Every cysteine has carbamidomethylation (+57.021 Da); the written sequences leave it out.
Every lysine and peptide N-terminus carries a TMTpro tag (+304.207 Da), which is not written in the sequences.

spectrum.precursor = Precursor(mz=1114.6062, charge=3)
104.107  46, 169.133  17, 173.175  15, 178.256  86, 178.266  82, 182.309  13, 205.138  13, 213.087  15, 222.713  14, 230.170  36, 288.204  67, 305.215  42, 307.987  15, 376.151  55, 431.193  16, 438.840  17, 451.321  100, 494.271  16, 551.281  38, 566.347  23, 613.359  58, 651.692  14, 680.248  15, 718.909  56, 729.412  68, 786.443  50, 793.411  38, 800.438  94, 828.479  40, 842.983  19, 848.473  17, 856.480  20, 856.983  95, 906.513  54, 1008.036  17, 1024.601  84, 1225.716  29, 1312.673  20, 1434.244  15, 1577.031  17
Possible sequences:
* MDLEKPNYIVPDYMPVVYDK (0.99)
Mods: only the fixed ones
Chemical formula: C136[13C]21H244N26[15N]6O42S2
Calculated monoisotopic mass: 3340.7909 Da
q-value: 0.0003
Neutral mass: 3340.797 Da
Annotation: 213.09 = internal PD | 305.22 = whole tag | 376.15 = internal PDY | 451.32 = y1 | 551.28 = b2 | 566.35 = y2 | 613.36 = b5++ | 718.91 = b7++ | 729.41 = y3 | 793.41 = b4 | 800.44 = b8++ | 828.48 = y4 | 848.47 = b9-NH3++ | 856.98 = b9++ | 906.51 = b10++ | 1024.60 = y6 | 1225.72 = b5

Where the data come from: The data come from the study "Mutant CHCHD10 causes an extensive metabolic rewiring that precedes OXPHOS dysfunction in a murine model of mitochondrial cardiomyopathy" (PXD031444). Origin (species): Mus musculus. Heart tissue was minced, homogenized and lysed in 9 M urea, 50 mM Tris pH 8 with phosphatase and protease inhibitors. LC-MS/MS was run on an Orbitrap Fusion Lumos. Sample details: material: heart. The proteins had been digested by trypsin. For these measurements the instrument was Orbitrap Fusion Lumos and fragmentation was done by HCD.